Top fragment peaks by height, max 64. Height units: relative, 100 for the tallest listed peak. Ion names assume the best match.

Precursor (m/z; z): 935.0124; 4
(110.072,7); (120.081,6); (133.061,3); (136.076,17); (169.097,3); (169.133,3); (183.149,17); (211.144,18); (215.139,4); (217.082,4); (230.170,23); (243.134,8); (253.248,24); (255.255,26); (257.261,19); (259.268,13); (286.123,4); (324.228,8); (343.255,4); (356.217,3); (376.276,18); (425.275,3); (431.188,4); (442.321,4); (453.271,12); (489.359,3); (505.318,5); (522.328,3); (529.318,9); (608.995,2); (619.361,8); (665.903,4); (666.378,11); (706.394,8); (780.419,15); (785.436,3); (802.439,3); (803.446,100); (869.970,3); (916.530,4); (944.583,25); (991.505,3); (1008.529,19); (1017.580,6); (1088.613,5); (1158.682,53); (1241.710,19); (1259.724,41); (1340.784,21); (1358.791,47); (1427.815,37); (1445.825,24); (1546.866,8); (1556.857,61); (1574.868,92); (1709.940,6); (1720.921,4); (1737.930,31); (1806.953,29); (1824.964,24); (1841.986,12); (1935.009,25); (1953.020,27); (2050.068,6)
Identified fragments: 376.276 = y1, 505.318 = y2, 619.361 = y3, 706.394 = y4, 803.446 = y5, 916.530 = y6, 1017.580 = y7, 1088.613 = y8, 944.583 = b4, 522.328 = b5(2+), 1158.682 = b6, 1259.724 = b7, 1358.791 = b8, 1445.825 = b9, 1574.868 = b10, 1737.930 = b11, 1824.964 = b12, 1953.020 = b13, 2050.068 = b14, 785.436 = y5-18, 1241.710 = b7-18, 1340.784 = b8-18, 1427.815 = b9-18, 1556.857 = b10-18, 1806.953 = b12-18, 1935.009 = b13-18, 1546.866 = a10, 1709.940 = a11, 183.149 = internal PL-28, 211.144 = internal PL, 215.139 = internal TI, 217.082 = internal DT, 243.134 = internal IE, 324.228 = internal PLL, 356.217 = internal LLE, 453.271 = internal PLLE, 136.076 = imm(Y), 230.170 = whole tag
Top hit: [TMT6plex]-K[TMT6plex]IEDVDTVSEYSQPLLELMATIPSNEK[TMT6plex]
Certainty: 0.99
Mods: a TMT 6/10/11-plex tag on the N-terminus, a TMT 6/10/11-plex tag on K1 and a TMT 6/10/11-plex tag on K27
Chemical formula: C157[13C]12H277N34[15N]3O54S
Calculated mass: 3736.0101 Da
Precursor mass error: +2.8 ppm
Share of listed intensity explained: 80%
Cleavages seen: 19 of 26
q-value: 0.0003
Protein's organism: Pisum sativum
Precursor neutral mass: 3736.020 Da

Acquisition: The sample was sourced from Lathyrus oleraceus subsp. oleraceus. Recorded for this sample: material: seed protein isolate. Digestion was done with trypsin. The instrument used was Q Exactive.